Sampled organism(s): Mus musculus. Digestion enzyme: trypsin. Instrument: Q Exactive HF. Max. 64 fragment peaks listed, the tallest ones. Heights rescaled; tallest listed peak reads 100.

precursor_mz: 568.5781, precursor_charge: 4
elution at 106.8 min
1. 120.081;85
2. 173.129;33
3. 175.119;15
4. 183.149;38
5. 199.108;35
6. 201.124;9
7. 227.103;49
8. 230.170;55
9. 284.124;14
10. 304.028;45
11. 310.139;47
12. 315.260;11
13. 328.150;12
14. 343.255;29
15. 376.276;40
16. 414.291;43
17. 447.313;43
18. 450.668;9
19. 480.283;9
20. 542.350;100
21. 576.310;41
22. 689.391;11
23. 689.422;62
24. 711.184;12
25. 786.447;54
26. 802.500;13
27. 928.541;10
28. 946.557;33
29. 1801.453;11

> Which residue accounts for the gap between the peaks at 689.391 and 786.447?
The distance between the peaks is 97.056, which fits the residue mass of proline (P), 97.053.

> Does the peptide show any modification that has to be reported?
Yes, this peptide carries a TMT 6/10/11-plex tag on the N-terminus.

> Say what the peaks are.
120.081 = immonium F; 173.129 = int(LS-CO); 175.119 = y1+; 199.108 = int(PE-CO); 201.124 = int(LS); 227.103 = int(PE); 230.170 = intact tag; 310.139 = int(PET-H2O); 315.260 = a1+; 328.150 = int(PET); 343.255 = b1+; 414.291 = b2+; 542.350 = b3+; 576.310 = y5+; 689.391 = y6+; 689.422 = b4+; 786.447 = y7+; 802.500 = b5+; 928.541 = b7-H2O+; 946.557 = b7+

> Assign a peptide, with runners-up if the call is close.
[+229.1629]-IAQFLSGIPETVPLSTVNR
Estimated confidence: 99%

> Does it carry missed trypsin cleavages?
Count: 0.

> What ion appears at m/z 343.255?
The annotation at m/z 343.255 is b1+, which stands for the first residue (I), charge 1+.

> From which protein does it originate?
3-ketoacyl-CoA thiolase A, peroxisomal (Acaa1a, Q921H8), residues 103 to 121 (not unique: other genes encoding it, 1).